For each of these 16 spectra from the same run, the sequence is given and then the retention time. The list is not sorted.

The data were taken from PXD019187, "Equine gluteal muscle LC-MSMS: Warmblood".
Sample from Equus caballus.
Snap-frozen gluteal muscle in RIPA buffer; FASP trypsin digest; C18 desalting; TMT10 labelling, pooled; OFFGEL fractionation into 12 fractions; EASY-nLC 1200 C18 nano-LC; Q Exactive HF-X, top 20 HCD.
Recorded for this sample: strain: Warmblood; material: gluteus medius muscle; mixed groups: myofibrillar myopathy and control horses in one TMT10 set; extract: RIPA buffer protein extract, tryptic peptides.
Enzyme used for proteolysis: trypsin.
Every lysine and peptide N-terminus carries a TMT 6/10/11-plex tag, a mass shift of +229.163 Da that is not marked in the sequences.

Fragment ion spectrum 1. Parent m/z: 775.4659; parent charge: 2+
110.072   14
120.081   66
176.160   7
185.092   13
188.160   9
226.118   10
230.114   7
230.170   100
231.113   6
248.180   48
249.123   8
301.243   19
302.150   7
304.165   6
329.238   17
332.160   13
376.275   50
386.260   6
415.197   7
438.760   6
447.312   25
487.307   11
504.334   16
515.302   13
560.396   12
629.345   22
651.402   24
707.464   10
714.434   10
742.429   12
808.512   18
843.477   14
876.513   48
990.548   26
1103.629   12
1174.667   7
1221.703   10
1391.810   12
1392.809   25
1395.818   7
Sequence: VGENITFIAK (very high)
Annotated peaks:
cleaved tag: 230.17
imm F: 120.08
y1: 376.28
b7: 990.55
y2: 447.31
b4: 629.35
a1: 301.24
y5: 808.51
b1: 329.24
b6: 843.48
b3: 515.30
y3: 560.40
b8: 1103.63
b5: 742.43
a3: 487.31
y4: 707.46
a5: 714.43
y9: 1221.70
int(TF): 249.12
b9: 1174.67
b2: 386.26
int(TF-H2O): 231.11
RT: 69.2 min

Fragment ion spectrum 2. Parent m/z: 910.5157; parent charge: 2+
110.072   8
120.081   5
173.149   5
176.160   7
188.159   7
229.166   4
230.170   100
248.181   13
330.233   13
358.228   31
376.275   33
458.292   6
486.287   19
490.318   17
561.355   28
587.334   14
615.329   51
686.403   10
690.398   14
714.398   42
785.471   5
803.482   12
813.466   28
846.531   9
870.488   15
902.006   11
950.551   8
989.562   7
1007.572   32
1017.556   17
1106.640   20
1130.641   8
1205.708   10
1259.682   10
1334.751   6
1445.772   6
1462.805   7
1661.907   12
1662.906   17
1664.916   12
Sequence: QQEVVGFLEANK (very high)
Annotated peaks:
cleaved tag: 230.17
b3: 615.33
b4: 714.40
y1: 376.28
y7: 1007.57
b1: 358.23
y3: 561.36
b5: 813.47
y8: 1106.64
b2: 486.29
y2: 490.32
b7: 1017.56
b6: 870.49
a3: 587.33
y4: 690.40
a1: 330.23
y5: 803.48
precursor-NH3++: 902.01
a4: 686.40
b9: 1259.68
y9: 1205.71
b8: 1130.64
y6: 950.55
y11: 1462.81
y7-H2O: 989.56
y10: 1334.75
y11-NH3: 1445.77
a2: 458.29
y5-H2O: 785.47
imm F: 120.08
RT: 74.6 min

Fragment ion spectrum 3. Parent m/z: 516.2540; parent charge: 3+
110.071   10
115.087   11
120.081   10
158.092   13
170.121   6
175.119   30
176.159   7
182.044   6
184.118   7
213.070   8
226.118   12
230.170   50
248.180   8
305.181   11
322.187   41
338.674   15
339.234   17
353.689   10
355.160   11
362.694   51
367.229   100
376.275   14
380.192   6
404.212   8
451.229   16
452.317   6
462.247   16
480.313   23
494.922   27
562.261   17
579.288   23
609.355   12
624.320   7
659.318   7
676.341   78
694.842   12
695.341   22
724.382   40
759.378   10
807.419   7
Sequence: HIEDM(ox)PQEFR (very high)
Annotated peaks:
b1: 367.23
y5: 676.34
b4++: 362.69
cleaved tag: 230.17
y2: 322.19
b4: 724.38
y1: 175.12
precursor-CH4SO+++: 494.92
b2: 480.31
y4: 579.29
y4-NH3: 562.26
a1: 339.23
y3: 451.23
y5++: 338.67
y1-NH3: 158.09
y3++: 226.12
b3: 609.36
int(PQE): 355.16
b3++: 305.18
imm H: 110.07
b4-H2O++: 353.69
imm F: 120.08
y6-CH4SO: 759.38
b1++: 184.12
b5-CH4SO: 807.42
y5-NH3: 659.32
a2: 452.32
RT: 39.2 min

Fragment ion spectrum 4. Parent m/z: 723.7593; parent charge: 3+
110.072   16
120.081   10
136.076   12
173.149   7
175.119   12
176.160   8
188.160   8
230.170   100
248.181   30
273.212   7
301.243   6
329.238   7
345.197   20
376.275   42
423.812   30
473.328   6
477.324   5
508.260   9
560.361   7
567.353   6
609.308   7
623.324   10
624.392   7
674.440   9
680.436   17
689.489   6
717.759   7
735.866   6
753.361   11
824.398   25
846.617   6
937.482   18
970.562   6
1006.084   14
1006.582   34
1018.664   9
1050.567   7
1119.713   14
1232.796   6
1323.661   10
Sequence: DYTSGALLTGDLKK (very high)
Annotated peaks:
cleaved tag: 230.17
y1: 376.28
y3++: 423.81
b6: 824.40
b1: 345.20
b7: 937.48
y6: 1119.71
imm Y: 136.08
b5: 753.36
b11: 1323.66
b2: 508.26
y5: 1018.66
b8: 1050.57
b3: 609.31
precursor-H2O+++: 717.76
y6++: 560.36
y3: 846.62
y7: 1232.80
RT: 65.3 min

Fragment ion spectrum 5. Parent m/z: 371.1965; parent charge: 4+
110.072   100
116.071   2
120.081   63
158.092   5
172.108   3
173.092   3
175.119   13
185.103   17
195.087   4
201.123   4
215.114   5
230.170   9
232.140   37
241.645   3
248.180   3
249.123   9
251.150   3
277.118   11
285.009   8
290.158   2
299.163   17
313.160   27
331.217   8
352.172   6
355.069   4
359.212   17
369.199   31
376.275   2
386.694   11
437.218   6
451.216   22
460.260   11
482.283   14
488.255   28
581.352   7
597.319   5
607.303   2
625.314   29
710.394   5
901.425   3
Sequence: EEHFEVLHGR (very high)
Annotated peaks:
imm H: 110.07
imm F: 120.08
y2: 232.14
y3: 369.20
b3: 625.31
b2: 488.26
b3++: 313.16
b5++: 451.22
b1: 359.21
y3++: 185.10
y4: 482.28
y1: 175.12
a2: 460.26
b4++: 386.69
int(FE): 277.12
cleaved tag: 230.17
int(FE-CO): 249.12
a1: 331.22
y5: 581.35
y3-NH3: 352.17
y1-NH3: 158.09
a3: 597.32
y2-NH3: 215.11
y6: 710.39
int(HG): 195.09
y4++: 241.65
b5: 901.43
int(LH): 251.15
b3-H2O: 607.30
RT: 35.6 min

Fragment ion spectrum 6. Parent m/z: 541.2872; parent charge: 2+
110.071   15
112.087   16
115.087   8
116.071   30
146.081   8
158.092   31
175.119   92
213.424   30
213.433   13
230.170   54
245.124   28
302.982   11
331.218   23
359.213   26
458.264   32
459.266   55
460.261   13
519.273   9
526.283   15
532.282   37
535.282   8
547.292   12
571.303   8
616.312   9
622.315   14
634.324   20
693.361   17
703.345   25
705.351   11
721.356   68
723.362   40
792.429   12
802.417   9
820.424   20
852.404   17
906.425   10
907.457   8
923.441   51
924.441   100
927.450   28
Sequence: ETSSSVSR (very high)
Annotated peaks:
y1: 175.12
b5: 721.36
cleaved tag: 230.17
y7: 723.36
precursor-H2O++: 532.28
y1-NH3: 158.09
y2-NH3: 245.12
b1: 359.21
b5-H2O: 703.35
a1: 331.22
b4: 634.32
b6: 820.42
a5: 693.36
imm R-NH3: 112.09
y6: 622.32
b2: 460.26
a6: 792.43
b3: 547.29
y7-H2O: 705.35
b4-H2O: 616.31
b6-H2O: 802.42
y5: 535.28
b7: 907.46
RT: 18.9 min

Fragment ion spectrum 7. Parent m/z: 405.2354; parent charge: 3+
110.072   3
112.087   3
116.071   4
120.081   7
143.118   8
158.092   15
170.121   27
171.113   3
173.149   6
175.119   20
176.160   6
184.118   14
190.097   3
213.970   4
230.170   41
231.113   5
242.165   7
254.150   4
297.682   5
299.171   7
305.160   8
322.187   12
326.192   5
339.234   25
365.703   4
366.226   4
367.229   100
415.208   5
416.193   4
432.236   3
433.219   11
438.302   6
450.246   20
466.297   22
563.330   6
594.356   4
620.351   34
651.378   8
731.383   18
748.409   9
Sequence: HVQGIQFR (very high)
Annotated peaks:
b1: 367.23
cleaved tag: 230.17
y5: 620.35
a1: 339.23
b2: 466.30
y3: 450.25
y1: 175.12
y6-NH3: 731.38
y1-NH3: 158.09
b1++: 184.12
y2: 322.19
y3-NH3: 433.22
y6: 748.41
b4: 651.38
y2-NH3: 305.16
int(GI-CO): 143.12
int(QGI): 299.17
imm F: 120.08
y4: 563.33
a2: 438.30
b3++: 297.68
b4++: 326.19
b3: 594.36
imm H: 110.07
int(GI): 171.11
imm R-NH3: 112.09
y3-H2O: 432.24
RT: 39.1 min

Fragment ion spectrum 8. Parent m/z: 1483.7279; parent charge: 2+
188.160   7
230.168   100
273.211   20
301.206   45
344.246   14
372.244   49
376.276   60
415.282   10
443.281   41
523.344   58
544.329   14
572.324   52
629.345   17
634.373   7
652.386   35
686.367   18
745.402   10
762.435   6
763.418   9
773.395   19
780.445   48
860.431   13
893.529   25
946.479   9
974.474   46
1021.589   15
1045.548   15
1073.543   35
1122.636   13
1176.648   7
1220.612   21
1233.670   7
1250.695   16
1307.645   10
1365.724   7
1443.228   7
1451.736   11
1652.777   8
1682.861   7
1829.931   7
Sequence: AAAEGGSSNVFSM(ox)FDQTQIQEFK (very high)
Annotated peaks:
cleaved tag: 230.17
y1: 376.28
y2: 523.34
b4: 572.32
b2: 372.24
y4: 780.45
b9: 974.47
b1: 301.21
b3: 443.28
b10: 1073.54
y3: 652.39
y5: 893.53
b11: 1220.61
a1: 273.21
b7: 773.40
b6: 686.37
b5: 629.35
y8: 1250.70
a10: 1045.55
y6: 1021.59
a2: 344.25
a4: 544.33
b8: 860.43
y7: 1122.64
precursor-CH4SO++: 1451.74
b12: 1307.65
a7: 745.40
y4-NH3: 763.42
a9: 946.48
b15-CH4SO: 1652.78
y8-NH3: 1233.67
y3-H2O: 634.37
y9: 1365.72
y12-CH4SO: 1682.86
y13-CH4SO: 1829.93
y4-H2O: 762.44
RT: 82.0 min

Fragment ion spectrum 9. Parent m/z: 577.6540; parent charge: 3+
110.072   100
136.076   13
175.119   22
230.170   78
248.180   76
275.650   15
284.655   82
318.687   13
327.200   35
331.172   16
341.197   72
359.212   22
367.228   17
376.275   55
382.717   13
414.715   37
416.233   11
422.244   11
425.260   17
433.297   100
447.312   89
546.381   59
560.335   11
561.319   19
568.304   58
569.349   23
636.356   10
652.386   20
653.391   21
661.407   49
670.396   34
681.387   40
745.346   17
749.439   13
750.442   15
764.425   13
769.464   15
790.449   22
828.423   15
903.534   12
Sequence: HSNLM(ox)LEDLGK (very high)
Annotated peaks:
y2: 433.30
imm H: 110.07
b3++: 284.66
cleaved tag: 230.17
b4++: 341.20
y3: 546.38
b3: 568.30
y1: 376.28
y4: 661.41
b4: 681.39
b5++: 414.72
y5: 790.45
a4: 653.39
b1: 367.23
b3-H2O++: 275.65
b5: 828.42
b5-CH4SO: 764.43
y6: 903.53
RT: 51.8 min

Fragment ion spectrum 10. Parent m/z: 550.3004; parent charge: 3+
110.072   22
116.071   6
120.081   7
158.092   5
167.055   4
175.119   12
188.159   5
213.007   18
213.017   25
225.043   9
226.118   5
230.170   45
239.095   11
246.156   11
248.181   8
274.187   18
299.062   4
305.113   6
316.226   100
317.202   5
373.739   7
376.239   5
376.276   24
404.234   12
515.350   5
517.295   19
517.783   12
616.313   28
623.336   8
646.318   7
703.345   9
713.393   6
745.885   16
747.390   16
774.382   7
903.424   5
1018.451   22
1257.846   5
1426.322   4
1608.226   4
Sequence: SSPDSAEDVRK (very high)
Annotated peaks:
y3++: 316.23
cleaved tag: 230.17
b4: 616.31
y1: 376.28
b8: 1018.45
y7++: 517.30
b2: 404.23
b5: 703.35
y9++: 623.34
b6: 774.38
y4++: 373.74
y2-NH3: 515.35
b1: 317.20
b7: 903.42
a2: 376.24
RT: 32.4 min

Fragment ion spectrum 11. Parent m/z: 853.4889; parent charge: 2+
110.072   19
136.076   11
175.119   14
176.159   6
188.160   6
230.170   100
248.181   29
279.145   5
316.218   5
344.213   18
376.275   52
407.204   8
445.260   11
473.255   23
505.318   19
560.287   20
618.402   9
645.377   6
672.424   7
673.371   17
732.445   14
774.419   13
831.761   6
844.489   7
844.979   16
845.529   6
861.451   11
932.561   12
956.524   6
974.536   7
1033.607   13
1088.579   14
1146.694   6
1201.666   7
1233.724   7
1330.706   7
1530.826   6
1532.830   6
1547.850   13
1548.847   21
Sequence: NESLTSLNLEK (very high)
Annotated peaks:
cleaved tag: 230.17
y1: 376.28
b2: 473.26
b3: 560.29
y2: 505.32
b1: 344.21
b4: 673.37
precursor-NH3++: 844.98
y4: 732.45
b8: 1088.58
y7: 1033.61
b5: 774.42
y6: 932.56
b6: 861.45
a2: 445.26
y3: 618.40
precursor-H2O++: 844.49
y9: 1233.72
b10: 1330.71
b9: 1201.67
b7: 974.54
y5: 845.53
a4: 645.38
y8: 1146.69
b7-H2O: 956.52
a1: 316.22
RT: 64.5 min

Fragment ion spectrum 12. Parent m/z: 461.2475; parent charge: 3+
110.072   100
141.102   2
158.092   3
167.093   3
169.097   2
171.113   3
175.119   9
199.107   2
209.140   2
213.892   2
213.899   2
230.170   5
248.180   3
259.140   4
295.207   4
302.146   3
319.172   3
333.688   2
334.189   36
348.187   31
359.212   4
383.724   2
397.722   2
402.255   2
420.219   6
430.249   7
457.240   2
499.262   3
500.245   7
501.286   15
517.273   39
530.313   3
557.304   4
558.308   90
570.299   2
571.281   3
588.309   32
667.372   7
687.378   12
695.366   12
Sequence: EAAGHVAPTGSR (very high)
Annotated peaks:
imm H: 110.07
b4: 558.31
y5: 517.27
y6: 588.31
b5++: 348.19
b3: 501.29
y7: 687.38
b5: 695.37
y1: 175.12
a5: 667.37
b2: 430.25
y5-NH3: 500.25
y4: 420.22
cleaved tag: 230.17
y5++: 259.14
b1: 359.21
y3: 319.17
y3-NH3: 302.15
y1-NH3: 158.09
y5-H2O: 499.26
y6-NH3: 571.28
int(VA): 171.11
a4: 530.31
y6-H2O: 570.30
int(PT): 199.11
b6++: 397.72
int(AP-CO): 141.10
int(AP): 169.10
a2: 402.26
RT: 20.8 min

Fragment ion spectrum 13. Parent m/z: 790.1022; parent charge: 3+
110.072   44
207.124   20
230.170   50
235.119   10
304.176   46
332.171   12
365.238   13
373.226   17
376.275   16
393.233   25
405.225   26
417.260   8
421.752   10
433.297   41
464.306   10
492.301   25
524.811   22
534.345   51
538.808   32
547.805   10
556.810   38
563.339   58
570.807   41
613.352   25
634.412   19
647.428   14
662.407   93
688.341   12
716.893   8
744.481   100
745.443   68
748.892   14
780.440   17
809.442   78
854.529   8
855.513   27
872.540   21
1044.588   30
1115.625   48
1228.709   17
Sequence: YVAVM(ox)PPHIAGDQPLTGK (very high)
Annotated peaks:
y5: 744.48
b4: 662.41
b5: 809.44
b5-CH4SO: 745.44
b3: 563.34
y3: 534.35
cleaved tag: 230.17
y9: 1115.63
imm H: 110.07
y2: 433.30
b8++: 570.81
y8: 1044.59
y6-NH3: 855.51
b2: 492.30
b1: 393.23
y6: 872.54
int(PH-CO): 207.12
a4: 634.41
y10: 1228.71
y13++: 780.44
y1: 376.28
b12++: 748.89
y4: 647.43
a1: 365.24
int(PPH): 332.17
int(PH): 235.12
a2: 464.31
y6-H2O: 854.53
RT: 61.4 min

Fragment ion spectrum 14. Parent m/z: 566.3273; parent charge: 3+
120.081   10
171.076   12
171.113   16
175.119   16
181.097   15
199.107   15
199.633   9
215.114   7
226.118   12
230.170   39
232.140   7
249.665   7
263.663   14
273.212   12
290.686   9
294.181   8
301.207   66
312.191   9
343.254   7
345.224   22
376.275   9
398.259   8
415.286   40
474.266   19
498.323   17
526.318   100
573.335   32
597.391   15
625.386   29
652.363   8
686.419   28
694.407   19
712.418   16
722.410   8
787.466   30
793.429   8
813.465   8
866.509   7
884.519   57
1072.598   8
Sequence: APQVSTPTLVEIGR (very high)
Annotated peaks:
b3: 526.32
b1: 301.21
y8: 884.52
cleaved tag: 230.17
y5: 573.34
y7: 787.47
b4: 625.39
y6: 686.42
y3: 345.22
b5-H2O: 694.41
y4: 474.27
a3: 498.32
int(IG): 171.11
b5: 712.42
y1: 175.12
int(TP-H2O): 181.10
a4: 597.39
int(TP): 199.11
a1: 273.21
int(PQ): 226.12
int(PTL): 312.19
int(PTL-H2O): 294.18
b6: 813.47
y10: 1072.60
b2: 398.26
y2: 232.14
y8-H2O: 866.51
y2-NH3: 215.11
RT: 64.6 min

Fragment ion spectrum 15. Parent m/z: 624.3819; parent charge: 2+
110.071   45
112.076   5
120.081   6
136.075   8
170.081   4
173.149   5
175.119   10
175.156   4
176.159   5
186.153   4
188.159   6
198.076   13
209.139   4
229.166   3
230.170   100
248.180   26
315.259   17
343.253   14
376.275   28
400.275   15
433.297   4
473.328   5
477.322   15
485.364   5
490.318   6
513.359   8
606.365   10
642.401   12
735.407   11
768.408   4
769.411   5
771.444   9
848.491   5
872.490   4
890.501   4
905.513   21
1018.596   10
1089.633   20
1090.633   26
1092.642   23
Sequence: LGLEETK (very high)
Annotated peaks:
cleaved tag: 230.17
y1: 376.28
y6: 905.51
a1: 315.26
y2: 477.32
b2: 400.28
b1: 343.25
b4: 642.40
y4: 735.41
y3: 606.37
b5: 771.44
b3: 513.36
a3: 485.36
y5: 848.49
b6: 872.49
RT: 52.0 min

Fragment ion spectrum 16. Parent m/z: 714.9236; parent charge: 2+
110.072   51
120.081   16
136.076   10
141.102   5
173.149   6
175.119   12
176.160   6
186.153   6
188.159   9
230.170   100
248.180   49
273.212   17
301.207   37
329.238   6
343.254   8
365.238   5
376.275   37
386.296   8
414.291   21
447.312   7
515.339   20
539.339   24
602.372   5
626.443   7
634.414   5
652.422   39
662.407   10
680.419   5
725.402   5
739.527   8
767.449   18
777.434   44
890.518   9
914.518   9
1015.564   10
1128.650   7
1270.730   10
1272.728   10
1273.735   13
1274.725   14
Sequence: ALTFDIYK (very high)
Annotated peaks:
cleaved tag: 230.17
b5: 777.43
y3: 652.42
b1: 301.21
y1: 376.28
y2: 539.34
b2: 414.29
b3: 515.34
y4: 767.45
a1: 273.21
imm F: 120.08
imm Y: 136.08
y6: 1015.56
b4: 662.41
y5: 914.52
b6: 890.52
a2: 386.30
y7: 1128.65
y3-H2O: 634.41
RT: 74.5 min